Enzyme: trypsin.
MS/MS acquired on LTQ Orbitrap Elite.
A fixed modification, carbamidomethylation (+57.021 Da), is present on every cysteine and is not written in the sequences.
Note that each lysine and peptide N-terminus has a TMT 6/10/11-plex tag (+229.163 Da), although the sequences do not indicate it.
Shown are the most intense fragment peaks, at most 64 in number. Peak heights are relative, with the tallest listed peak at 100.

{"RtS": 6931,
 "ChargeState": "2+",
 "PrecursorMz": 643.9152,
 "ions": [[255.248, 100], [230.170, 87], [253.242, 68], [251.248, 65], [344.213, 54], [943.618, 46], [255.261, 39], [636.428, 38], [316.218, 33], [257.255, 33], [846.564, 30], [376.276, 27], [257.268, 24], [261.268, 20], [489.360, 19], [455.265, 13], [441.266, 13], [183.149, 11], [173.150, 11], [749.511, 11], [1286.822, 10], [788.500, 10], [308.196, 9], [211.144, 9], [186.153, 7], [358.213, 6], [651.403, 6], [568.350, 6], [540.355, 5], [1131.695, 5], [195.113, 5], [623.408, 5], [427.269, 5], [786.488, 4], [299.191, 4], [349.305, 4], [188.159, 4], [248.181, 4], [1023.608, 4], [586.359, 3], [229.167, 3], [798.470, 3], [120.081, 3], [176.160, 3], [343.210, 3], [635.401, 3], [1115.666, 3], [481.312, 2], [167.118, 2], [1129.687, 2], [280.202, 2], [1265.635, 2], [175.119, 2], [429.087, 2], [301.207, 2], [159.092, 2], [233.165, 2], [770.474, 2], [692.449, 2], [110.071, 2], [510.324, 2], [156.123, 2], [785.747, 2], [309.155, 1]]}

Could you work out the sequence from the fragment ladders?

With a charge of 2+, the precursor at m/z 643.9152 amounts to 1285.816 Da as a neutral molecule.

We read the y series from the C-terminus, starting from water plus a proton (19.018):
y1 376.276: +357.258 = K(+229.16)
y2 489.360: +113.084 = L/I
y3 636.428: +147.068 = F
y4 749.511: +113.083 = L/I
y5 846.564: +97.053 = P
y6 943.618: +97.054 = P
MH+ - last y ion: 343.21 = N with the terminal +229.16

b-ion series, N-terminus onward, starting at 1.007 (a proton):
b1 344.213: +343.206 = N with the terminal +229.16
b2 441.266: +97.053 = P
b4 651.403: +210.137 = a gap that could be L/I + P
b5 798.470: +147.067 = F
Going from the last b ion to the whole peptide (MH+ minus water): 470.34 = a gap that could be K(+229.16) + L/I

With a calculated mass of 1285.816 Da, NPPIFLK is the matched peptide. The mass differences alone cannot distinguish L from I.

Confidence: high, 99%
Peak labels:
mz,ion
120.081,imm F
230.170,intact tag
308.196,int(PPI)
316.218,a1
344.213,b1
358.213,int(PIF)
376.276,y1
441.266,b2
455.265,int(PPIF)
489.360,y2
510.324,a3
568.350,int(PPIFL)
623.408,a4
635.401,prec-NH3++
636.428,y3
651.403,b4
749.511,y4
770.474,a5
798.470,b5
846.564,y5
943.618,y6
1286.822,prec